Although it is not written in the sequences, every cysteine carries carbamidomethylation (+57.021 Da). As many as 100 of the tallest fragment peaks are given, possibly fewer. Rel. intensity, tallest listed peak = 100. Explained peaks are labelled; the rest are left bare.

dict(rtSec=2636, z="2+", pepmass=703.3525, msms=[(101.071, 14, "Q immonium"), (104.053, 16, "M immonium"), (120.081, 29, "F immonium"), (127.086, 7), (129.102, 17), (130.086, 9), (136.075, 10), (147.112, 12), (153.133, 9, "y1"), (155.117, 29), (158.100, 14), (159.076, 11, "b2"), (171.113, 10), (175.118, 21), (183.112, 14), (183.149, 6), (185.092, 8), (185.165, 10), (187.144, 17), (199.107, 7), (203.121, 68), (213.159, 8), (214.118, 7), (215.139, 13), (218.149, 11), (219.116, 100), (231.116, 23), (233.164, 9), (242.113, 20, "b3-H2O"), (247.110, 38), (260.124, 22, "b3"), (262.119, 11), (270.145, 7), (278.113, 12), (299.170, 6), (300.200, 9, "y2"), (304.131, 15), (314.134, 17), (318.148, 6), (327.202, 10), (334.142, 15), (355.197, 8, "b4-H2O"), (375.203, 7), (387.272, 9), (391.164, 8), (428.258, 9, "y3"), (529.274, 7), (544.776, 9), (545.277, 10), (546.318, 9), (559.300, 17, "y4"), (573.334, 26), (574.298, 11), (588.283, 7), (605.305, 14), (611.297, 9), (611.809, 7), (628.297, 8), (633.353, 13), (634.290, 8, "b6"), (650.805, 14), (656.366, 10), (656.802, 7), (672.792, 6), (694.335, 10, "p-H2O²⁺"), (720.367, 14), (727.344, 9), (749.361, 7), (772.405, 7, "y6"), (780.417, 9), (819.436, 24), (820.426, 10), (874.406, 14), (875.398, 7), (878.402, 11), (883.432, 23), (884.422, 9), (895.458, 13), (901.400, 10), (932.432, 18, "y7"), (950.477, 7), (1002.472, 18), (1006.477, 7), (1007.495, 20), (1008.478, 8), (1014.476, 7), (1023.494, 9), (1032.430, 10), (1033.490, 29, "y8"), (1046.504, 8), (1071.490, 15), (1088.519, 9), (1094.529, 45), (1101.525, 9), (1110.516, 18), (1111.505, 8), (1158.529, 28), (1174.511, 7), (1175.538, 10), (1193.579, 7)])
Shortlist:
#1 TGTLTCNVMQFK(+6) [probable]
Elemental formula: C53[13C]6H98N16O19S2 | Monoisotopic mass: 1404.6837 Da | Mass error: +4.8 ppm | Share of listed intensity explained: 17% | Bonds covered: 9 of 11 | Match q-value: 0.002 | Source protein: Phospholipid-transporting ATPase IA (Atp8a1, P70704) | Protein's organism: Mus musculus

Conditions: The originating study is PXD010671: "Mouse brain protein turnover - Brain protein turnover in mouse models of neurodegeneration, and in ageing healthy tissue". Organism: Mus musculus. The study combines metabolic labelling of live mice with heavy lysine (K6) and proteomic profiling to measure protein turnover and abundance in brain and spinal cord. Mouse models of neurodegeneration (TgCRND8, App NL-F knockin, SOD1-G93A) at presymptomatic and symptomatic ages are compared with age-matched wild-type mice, and ageing wild-type mice are also compared. Conditions of this sample: medium: heavy lysine (13C6-lysine) diet. Protease used: trypsin. The instrument was Q Exactive, and the fragmentation method was HCD.